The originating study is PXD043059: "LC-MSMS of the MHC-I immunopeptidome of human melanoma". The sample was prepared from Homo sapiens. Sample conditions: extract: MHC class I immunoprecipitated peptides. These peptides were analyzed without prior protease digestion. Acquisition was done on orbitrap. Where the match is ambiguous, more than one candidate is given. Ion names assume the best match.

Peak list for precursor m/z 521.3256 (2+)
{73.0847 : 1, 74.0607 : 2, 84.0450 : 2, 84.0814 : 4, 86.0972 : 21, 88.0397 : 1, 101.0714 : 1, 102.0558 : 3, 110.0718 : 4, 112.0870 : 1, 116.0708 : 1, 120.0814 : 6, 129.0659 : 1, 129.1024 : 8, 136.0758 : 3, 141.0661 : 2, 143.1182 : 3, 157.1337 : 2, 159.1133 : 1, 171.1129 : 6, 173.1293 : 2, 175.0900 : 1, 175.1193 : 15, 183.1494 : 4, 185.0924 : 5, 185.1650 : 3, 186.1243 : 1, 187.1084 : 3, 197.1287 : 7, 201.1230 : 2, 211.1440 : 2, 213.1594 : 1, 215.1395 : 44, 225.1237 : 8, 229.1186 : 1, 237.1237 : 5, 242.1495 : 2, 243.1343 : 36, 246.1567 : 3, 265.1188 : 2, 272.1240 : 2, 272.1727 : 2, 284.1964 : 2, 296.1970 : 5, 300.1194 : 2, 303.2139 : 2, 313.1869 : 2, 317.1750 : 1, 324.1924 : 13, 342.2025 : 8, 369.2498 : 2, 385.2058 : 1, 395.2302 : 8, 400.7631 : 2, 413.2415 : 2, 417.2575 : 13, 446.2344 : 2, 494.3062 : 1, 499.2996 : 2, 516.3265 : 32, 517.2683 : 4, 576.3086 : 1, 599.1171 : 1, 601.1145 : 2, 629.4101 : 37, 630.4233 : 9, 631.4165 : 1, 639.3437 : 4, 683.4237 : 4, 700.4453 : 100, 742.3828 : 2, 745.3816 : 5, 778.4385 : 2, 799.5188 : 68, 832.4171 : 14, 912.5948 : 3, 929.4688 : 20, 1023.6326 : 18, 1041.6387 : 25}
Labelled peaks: 175.12 (y1 +R), 303.21 (y2 +K), 417.26 (y3 +N), 516.33 (y4 +V), 629.41 (y5 +L), 700.45 (y6 +A), 799.52 (y7 +V), 912.59 (y8 +L), 243.13 (b2 +EL), 342.20 (b3 +V), 413.24 (b4 +A), 499.30 (y4-NH3), 683.42 (y6-NH3), 225.12 (b2-H2O), 324.19 (b3-H2O), 395.23 (b4-H2O), 102.06 (a1), 215.14 (a2), 1041.64 (p), 143.12 (int(VA-CO)), 171.11 (int(VA)), 185.17 (int(LV-CO)), 213.16 (int(LV)), 284.20 (int(LVA)), 84.05 (imm. E-H2O), 84.08 (imm. K-NH3), 86.10 (imm. L/I), 112.09 (imm. R-NH3)
Peptide call: ELVALVNKR - 99%
Modified residues: none
Monoisotopic mass: 1040.6342 Da
Explained intensity: 72%
Bond coverage: 8 of 8
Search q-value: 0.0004
Protein match: EH domain-binding protein 1 (EHBP1, Q8NDI1)
Residues: 1181-1189
Organism: Homo sapiens
Neutral mass: 1040.637 Da
Stretches of unproven order: none